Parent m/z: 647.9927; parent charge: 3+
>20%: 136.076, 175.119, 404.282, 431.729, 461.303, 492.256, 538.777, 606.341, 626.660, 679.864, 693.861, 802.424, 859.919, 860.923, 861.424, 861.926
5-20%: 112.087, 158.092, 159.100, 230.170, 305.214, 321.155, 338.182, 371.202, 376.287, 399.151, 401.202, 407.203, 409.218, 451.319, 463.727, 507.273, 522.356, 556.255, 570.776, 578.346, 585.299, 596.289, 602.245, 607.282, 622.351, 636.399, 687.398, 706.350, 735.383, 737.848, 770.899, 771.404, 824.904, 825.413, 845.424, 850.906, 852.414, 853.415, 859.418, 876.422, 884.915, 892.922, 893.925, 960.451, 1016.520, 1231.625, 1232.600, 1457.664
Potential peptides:
- [TMTpro]-VGPEDVDRVDM[Oxidation]AYR | high
PTMs: a TMTpro tag on the N-terminus and oxidation on M11; Calculated mass: 1940.9587 Da; Precursor error: -1.2 ppm; Share of listed intensity explained: 52%; Bond coverage: 9 of 13; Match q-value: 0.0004; Observed mass: 1940.956 Da; Residues the ladder does not order: P3-E4, V6-D7, R8-D10
Fragment annotation:
626.660 parent-CH4SO+++
492.256 y4-CH4SO
175.119 y1
538.777 y9-CH4SO++
802.424 b5
136.076 Y immonium
404.282 b1
461.303 b2
431.729 y7-CH4SO++
693.861 b10++
158.092 y1-NH3
706.350 y6-CH4SO
321.155 y2-NH3
409.218 y3
305.214 tag ion
570.776 y9++
556.255 y4
376.287 a1
607.282 y5-CH4SO
112.087 R-NH3 immonium
1016.520 b7
687.398 b4
463.727 y7++
399.151 int. GPED
338.182 y2
371.202 int. VDR

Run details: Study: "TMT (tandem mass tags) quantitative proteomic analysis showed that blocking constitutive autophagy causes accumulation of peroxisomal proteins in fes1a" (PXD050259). Organism of origin: Arabidopsis thaliana. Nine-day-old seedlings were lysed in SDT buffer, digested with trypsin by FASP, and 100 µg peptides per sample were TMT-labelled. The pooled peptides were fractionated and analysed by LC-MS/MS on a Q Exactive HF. Conditions of this sample: material: seedlings; medium: MS solid medium. enzyme=trypsin. The fragmentation method was HCD, and the measurements were made on Q Exactive HF.